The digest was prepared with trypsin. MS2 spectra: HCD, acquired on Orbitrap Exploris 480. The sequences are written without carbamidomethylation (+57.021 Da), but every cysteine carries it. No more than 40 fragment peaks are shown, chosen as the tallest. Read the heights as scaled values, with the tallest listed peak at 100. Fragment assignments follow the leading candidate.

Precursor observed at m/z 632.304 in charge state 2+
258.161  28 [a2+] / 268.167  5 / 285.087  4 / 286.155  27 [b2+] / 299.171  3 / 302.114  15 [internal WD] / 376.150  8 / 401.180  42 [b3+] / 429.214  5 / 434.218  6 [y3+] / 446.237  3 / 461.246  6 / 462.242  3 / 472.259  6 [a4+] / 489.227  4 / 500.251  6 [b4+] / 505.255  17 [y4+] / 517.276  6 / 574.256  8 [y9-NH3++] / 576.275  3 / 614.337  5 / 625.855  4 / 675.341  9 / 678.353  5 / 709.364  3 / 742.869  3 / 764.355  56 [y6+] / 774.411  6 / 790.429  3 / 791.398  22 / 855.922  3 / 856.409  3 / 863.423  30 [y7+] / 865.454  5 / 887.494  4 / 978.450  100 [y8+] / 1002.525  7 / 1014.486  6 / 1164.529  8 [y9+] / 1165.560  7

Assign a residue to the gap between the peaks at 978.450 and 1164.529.
Taking the difference yields 186.079, in agreement with tryptophan (W), residue mass 186.079.

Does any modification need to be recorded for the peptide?
No reportable modification.

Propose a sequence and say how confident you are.
VWDVMQACVR (99%)

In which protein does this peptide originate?
L-serine dehydratase (sdaA, Q1CZ56), residues 218 to 227.

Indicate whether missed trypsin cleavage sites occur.
Zero missed sites.

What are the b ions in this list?
b2, b3 and b4.

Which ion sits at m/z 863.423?
m/z 863.423 is assigned as y7+, that is, the last 7 residues (VMQACVR), charge 1+.